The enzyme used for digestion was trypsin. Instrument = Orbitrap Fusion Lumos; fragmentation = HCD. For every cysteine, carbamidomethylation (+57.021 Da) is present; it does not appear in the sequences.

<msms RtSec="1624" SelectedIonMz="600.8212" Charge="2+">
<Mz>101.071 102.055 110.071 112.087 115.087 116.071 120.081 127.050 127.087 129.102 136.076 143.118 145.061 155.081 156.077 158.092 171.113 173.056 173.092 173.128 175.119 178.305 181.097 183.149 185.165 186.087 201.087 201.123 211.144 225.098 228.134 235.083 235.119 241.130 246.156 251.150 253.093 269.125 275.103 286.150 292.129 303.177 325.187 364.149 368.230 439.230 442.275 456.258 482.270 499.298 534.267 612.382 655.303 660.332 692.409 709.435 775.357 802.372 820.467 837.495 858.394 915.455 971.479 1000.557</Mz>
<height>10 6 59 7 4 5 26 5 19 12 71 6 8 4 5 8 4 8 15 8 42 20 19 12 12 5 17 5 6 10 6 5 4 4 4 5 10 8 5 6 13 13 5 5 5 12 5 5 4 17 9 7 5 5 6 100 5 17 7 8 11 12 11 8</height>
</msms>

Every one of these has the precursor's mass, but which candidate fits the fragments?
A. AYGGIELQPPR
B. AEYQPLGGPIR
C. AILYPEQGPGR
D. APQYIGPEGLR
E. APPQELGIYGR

The answer is B.

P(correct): 99%
Annotated peaks:
175.12 y1 +R
442.28 y4 +GPI
499.30 y5 +G
612.38 y6 +L
709.44 y7 +P
837.50 y8 +Q
1000.56 y9 +Y
201.09 b2 +AE
364.15 b3 +Y
158.09 y1-NH3
368.23 y3-NH3
482.27 y5-NH3
692.41 y7-NH3
820.47 y8-NH3
173.09 a2
127.09 int GP-CO
143.12 int LG-CO
155.08 int GP
171.11 int LG
183.15 int PL-CO
211.14 int PL
228.13 int LGG
292.13 int YQ
325.19 int PLGG
101.07 immonium Q
102.06 immonium E
112.09 immonium R-NH3
136.08 immonium Y